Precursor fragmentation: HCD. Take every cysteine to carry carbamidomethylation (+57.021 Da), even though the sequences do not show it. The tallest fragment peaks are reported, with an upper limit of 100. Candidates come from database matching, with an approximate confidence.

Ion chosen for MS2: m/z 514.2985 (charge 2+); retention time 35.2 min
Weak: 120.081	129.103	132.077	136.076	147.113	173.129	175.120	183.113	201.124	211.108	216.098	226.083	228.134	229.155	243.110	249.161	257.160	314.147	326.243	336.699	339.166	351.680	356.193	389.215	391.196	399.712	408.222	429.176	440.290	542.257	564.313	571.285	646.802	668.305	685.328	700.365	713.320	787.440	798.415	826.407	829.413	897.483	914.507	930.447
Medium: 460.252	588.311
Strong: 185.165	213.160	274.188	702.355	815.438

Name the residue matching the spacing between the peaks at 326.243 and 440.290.
Spacing 114.047 -> asparagine (N), residue mass 114.043.

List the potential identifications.
LVINQADVR
Est. probability: 99%

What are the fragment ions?
175.12 y1 | 274.19 y2 | 389.22 y3 | 460.25 y4 | 588.31 y5 | 702.36 y6 | 351.68 y6(2+) | 815.44 y7 | 408.22 y7(2+) | 914.51 y8 | 213.16 b2 | 326.24 b3 | 440.29 b4 | 257.16 y2-NH3 | 571.29 y5-NH3 | 685.33 y6-NH3 | 798.42 y7-NH3 | 399.71 y7-NH3(2+) | 897.48 y8-NH3 | 185.17 a2 | 228.13 IN internal | 243.11 NQ internal | 314.15 NQA internal | 356.19 INQ internal | 429.18 NQAD internal